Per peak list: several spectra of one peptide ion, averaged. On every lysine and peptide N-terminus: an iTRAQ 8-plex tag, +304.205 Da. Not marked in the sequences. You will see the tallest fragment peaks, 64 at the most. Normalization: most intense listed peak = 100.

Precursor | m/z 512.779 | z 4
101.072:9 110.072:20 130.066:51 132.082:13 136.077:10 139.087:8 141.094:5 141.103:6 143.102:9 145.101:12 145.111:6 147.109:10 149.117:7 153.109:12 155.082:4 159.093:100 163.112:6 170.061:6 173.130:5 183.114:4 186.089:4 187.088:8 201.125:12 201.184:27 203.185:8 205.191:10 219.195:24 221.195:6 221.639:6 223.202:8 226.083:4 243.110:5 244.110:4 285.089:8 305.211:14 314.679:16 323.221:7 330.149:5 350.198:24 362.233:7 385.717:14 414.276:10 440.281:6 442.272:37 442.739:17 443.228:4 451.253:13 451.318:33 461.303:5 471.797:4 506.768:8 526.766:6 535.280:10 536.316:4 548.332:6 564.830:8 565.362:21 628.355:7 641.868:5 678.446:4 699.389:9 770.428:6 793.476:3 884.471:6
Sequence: HWAANQGWDLNK 99%
Modifications: only the fixed ones | Elemental formula: C79[13C]14H138N26[15N]2O24 | Share of listed intensity explained: 53% | Bond coverage: 11 of 11
Peaks accounted for: 101.072 [imm Q] | 110.072 [imm H] | 159.093 [imm W] | 186.089 [internal AN] | 221.639 [b1 2+] | 243.110 [internal NQ] | 244.110 [internal GW] | 305.211 [whole tag] | 314.679 [b2 2+] | 350.198 [b3 2+] | 385.717 [b4 2+] | 414.276 [a1] | 442.272 [b1] | 442.739 [b5 2+] | 451.318 [y1] | 506.768 [b6 2+] | 526.766 [b7-NH3 2+] | 535.280 [b7 2+] | 548.332 [y2-NH3] | 565.362 [y2] | 628.355 [b2] | 678.446 [y3] | 699.389 [b3] | 770.428 [b4] | 793.476 [y4] | 884.471 [b5]

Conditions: Sample species: Escherichia coli. Fragmentation technique: HCD.